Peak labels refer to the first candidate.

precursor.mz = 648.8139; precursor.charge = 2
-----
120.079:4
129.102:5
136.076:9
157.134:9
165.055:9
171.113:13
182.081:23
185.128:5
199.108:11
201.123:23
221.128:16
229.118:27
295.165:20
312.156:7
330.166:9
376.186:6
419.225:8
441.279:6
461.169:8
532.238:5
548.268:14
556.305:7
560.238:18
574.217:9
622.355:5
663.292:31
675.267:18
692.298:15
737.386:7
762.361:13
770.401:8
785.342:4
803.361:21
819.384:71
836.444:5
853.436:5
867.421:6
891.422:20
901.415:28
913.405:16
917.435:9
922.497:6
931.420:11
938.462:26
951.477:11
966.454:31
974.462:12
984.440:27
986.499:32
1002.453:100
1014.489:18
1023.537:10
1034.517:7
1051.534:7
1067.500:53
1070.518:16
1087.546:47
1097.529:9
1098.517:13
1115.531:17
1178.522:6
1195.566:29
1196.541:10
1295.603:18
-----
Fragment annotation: y1+ +Y (182.081), y2+ +I (295.165), y5+ +KQA (622.355), y6+ +D (737.386), y7+ +V (836.444), y8+ +D (951.477), y9+ +M(ox) (1098.517), y10+ +P (1195.566), b2+ +TP (199.108), b4+ +M(ox)D (461.169), b5+ +V (560.238), b6+ +D (675.267), b7+ +K (803.361), b8+ +Q (931.420), b9+ +A (1002.453), b10+ +I (1115.531), y9-CH4SO+ (1034.517), b7-H2O+ (785.342), b8-CH4SO+ (867.421), b8-H2O+ (913.405), b9-CH4SO+ (938.462), b9-H2O+ (984.440), b10-CH4SO+ (1051.534), b10-H2O+ (1097.529), a2+ (171.113), a9+ (974.462), a10+ (1087.546), int. KQAI (441.279), int. PM(ox)DVD (574.217), imm. Y (136.076)
Call: TPM(ox)DVDKQAIY (very high, 99%)
Modifications: oxidation on M3; Precursor mass error: +5.0 ppm; Intensity explained: 48%; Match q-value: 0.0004; Protein match: Homeobox protein PKNOX1 (PKNOX1, P55347); Taxon: Homo sapiens; Neutral mass: 1295.613 Da; Residues the ladder does not order: none

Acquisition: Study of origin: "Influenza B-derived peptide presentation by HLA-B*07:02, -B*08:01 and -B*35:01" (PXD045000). Material from Homo sapiens was analysed. Conditions of this sample: strain: C1R.B*35:01; material: B-lymphoblastoid cells; genotype: transfected with HLA-B*35:01; treatment: uninfected; extract: HLA class I peptides immunopurified with W6/32 antibody; fraction: pool 5. Measurement was carried out with no protease digestion. Instrument for these spectra: Q Exactive.